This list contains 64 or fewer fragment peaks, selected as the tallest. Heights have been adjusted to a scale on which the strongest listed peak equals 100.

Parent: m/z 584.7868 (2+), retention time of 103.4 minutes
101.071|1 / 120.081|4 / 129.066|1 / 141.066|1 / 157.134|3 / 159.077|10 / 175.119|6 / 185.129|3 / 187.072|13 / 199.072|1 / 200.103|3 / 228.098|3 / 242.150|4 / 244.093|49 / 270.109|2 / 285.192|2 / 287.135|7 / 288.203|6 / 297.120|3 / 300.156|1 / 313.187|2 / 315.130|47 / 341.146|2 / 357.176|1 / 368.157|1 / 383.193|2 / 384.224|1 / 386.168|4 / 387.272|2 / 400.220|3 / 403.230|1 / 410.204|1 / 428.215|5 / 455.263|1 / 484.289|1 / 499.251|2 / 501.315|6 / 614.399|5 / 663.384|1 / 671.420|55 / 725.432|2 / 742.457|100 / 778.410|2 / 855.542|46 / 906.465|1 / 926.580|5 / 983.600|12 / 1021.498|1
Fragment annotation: 175.119 y1; 288.203 y2; 120.081 imm F; 778.410 y6; 101.071 imm Q; 663.384 y5; 1021.498 y8; 906.465 y7; 403.230 y3
Suggested sequence: FDQDFIDIR - probable, 90%
Modifications: none
Formula: C53H77N13O17
Calculated mass: 1167.5560 Da
Error: +2.6 ppm
Explained intensity: 6%
Bond coverage: 7 of 8
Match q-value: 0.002

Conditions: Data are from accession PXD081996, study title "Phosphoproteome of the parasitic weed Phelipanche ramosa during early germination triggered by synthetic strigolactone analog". Experimental condition: organism: Phelipanche ramosa; material: seeds. Digestion: trypsin. The measurements used Orbitrap Exploris 240 as the mass spectrometer and HCD for fragmentation.